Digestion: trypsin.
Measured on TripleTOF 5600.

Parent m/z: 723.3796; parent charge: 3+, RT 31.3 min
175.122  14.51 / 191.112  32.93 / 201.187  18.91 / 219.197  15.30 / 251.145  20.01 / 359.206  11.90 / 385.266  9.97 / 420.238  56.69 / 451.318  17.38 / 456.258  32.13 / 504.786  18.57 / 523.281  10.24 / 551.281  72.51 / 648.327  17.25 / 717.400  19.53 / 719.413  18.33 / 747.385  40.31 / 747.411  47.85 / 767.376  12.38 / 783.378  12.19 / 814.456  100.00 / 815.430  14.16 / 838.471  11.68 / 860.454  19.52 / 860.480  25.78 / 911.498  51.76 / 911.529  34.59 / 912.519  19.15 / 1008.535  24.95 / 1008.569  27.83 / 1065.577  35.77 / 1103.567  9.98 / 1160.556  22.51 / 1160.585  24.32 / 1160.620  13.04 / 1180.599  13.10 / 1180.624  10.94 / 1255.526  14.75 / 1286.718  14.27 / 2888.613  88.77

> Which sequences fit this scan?
(+304.21)-DMPVLQDGPPPGGFAPIR
Confidence: near certain, 99%

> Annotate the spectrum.
175.122 [y1]; 717.400 [y7]; 359.206 [y7 2+]; 814.456 [y8]; 911.498 [y9]; 456.258 [y9 2+]; 1008.569 [y10]; 504.786 [y10 2+]; 1065.577 [y11]; 1180.599 [y12]; 420.238 [b1]; 551.281 [b2]; 648.327 [b3]; 747.411 [b4]; 860.480 [b5]; 1103.567 [b7]; 1160.585 [b8]; 523.281 [a2]

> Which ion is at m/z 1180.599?
m/z 1180.599 is due to y12, that is, the last 12 residues (DGPPPGGFAPIR), charge 1+.

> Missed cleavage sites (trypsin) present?
Missed sites: 0.

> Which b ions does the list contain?
b1, b2, b3, b4, b5, b7 and b8.

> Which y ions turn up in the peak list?
y1, y7, y8, y9, y10, y11 and y12.